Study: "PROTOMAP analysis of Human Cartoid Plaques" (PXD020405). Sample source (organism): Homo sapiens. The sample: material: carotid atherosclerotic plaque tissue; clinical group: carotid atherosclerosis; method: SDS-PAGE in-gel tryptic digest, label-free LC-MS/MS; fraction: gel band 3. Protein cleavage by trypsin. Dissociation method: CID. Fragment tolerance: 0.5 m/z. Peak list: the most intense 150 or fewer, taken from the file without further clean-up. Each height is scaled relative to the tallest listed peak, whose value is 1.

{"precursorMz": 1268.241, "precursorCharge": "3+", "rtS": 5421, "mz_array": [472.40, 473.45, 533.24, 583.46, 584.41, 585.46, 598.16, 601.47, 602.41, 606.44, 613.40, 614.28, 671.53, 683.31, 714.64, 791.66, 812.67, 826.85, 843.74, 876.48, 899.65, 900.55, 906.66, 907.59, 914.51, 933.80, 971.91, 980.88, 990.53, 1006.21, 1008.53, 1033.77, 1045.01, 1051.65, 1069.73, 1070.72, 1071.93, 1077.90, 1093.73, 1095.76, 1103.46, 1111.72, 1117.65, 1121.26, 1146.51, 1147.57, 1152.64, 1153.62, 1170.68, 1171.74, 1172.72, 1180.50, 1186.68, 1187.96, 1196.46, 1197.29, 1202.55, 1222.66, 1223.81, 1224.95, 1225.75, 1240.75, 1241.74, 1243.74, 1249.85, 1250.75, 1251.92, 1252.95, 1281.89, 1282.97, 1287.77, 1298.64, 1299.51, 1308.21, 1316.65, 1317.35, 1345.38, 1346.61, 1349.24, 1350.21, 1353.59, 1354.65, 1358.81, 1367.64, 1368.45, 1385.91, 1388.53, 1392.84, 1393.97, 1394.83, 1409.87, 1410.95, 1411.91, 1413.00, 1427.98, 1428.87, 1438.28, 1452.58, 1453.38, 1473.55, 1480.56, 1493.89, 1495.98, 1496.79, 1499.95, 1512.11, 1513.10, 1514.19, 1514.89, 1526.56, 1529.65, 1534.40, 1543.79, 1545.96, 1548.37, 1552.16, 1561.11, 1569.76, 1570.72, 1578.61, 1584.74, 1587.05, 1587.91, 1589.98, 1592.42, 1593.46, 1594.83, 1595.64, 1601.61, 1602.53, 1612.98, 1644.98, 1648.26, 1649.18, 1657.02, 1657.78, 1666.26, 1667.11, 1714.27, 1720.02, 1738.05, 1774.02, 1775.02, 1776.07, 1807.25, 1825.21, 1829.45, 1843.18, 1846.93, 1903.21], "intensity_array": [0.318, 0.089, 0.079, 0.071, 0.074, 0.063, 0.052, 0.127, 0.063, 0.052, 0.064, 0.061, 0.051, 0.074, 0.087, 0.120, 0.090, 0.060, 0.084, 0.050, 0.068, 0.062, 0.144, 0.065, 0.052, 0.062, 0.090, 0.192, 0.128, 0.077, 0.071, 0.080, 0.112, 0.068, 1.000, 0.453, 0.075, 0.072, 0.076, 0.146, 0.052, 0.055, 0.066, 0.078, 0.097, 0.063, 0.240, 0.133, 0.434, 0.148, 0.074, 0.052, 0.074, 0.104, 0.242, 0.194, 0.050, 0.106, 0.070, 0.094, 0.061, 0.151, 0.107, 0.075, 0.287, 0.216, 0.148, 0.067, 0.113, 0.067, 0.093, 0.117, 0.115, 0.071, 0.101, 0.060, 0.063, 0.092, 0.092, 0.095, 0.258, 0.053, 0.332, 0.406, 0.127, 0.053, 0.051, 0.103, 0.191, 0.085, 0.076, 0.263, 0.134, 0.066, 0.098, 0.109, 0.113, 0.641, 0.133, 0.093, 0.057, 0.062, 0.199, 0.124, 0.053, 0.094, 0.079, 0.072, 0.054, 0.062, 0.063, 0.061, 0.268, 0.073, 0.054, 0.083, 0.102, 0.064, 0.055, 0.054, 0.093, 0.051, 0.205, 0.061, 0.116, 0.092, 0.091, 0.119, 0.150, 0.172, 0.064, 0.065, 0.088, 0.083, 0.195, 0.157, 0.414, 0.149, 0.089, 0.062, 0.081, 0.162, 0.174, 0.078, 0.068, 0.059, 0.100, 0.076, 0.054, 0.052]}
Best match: EVTKGPAESPDEGITTTEGEGEC(cam)EQ(deam)TPEELEPVEK (tentative, 45%) / EVTKGPAESPDEGITTTEGEGEC(cam)EQTPEELEPVEK as its M+1 isotope (doubtful, 20%)
Measured neutral mass: 3801.701 Da
Explained peaks, taking the likeliest candidate: y4 (472.40), y5 (601.47), y6 (714.64), y7 (843.74), y9 (1069.73), y10 (1170.68), y12 (1428.87), y20++ (1146.51), y24++ (1346.61), y26++ (1452.58), y28++ (1561.11), y30++ (1644.98), b8 (812.67), b9 (899.65), b11 (1111.72), b12 (1240.75), b16 (1612.98), b18 (1843.18), b25++ (1317.35), b26++ (1367.64), b31++ (1666.26), y5-H2O (583.46), y9-H2O (1051.65), b11-H2O (1093.73), b12-H2O (1222.66), b14-H2O (1392.84), b15-H2O (1493.89), b16-H2O (1594.83), b26-H2O++ (1358.81), b14 or y12-H2O (1410.95), y4 13C (473.45), y5 13C (602.41), y9 13C (1070.72), y10 13C (1171.74), b12-H2O 13C (1223.81), b12 13C (1241.74)